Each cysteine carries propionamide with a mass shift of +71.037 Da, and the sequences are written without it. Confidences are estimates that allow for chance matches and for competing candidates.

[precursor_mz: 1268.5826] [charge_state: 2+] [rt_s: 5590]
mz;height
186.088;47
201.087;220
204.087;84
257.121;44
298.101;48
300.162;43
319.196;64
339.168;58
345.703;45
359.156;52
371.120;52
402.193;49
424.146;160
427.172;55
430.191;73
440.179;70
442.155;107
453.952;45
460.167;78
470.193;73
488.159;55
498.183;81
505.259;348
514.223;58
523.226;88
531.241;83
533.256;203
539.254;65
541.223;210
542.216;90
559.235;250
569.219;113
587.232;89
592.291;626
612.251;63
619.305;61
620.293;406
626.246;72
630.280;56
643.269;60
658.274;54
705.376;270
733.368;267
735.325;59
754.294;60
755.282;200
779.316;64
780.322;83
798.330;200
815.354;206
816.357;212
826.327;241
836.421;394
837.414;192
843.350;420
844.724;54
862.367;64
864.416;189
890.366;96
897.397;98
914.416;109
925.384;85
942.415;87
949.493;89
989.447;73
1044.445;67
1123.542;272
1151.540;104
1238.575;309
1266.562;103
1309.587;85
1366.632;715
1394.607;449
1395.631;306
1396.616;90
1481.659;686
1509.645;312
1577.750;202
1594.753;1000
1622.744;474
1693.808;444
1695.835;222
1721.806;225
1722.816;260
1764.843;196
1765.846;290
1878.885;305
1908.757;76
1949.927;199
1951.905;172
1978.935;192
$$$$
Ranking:
1. AEGS(+27.99)DVANAVLDGADCIMLSGETAK (50%)
Precursor neutral mass: 2535.151 Da
What each peak is: 186.09 internal AN | 201.09 b2 | 319.20 y3 | 359.16 internal GETA | 460.17 a5 | 488.16 b5 | 505.26 y5 | 559.24 a6 | 569.22 b6-H2O | 587.23 b6 | 592.29 y6 | 658.27 b7 | 705.38 y7 | 754.29 b8-H2O | 755.28 b8-NH3 | 815.35 a9 | 816.36 a9 isotope | 826.33 b9-NH3 | 836.42 y8 | 843.35 b9 | 914.42 a10 | 925.38 b10-NH3 | 942.42 b10 | 949.49 y9 | 1123.54 y10 | 1238.58 y11 | 1366.63 y13 | 1481.66 y14 | 1594.75 y15 | 1693.81 y16 | 1764.84 y17 | 1765.85 y17 isotope | 1878.89 y18 | 1949.93 y19

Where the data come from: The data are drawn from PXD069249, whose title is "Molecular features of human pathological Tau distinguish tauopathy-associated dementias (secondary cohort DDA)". The biological source of the sample is Homo sapiens. Experimental condition: material: brain tissue, Brodmann area 39; extract: sarkosyl-insoluble fraction; clinical group: progressive supranuclear palsy. enzyme=trypsin. Fragmentation: HCD; instrument: Q Exactive HF.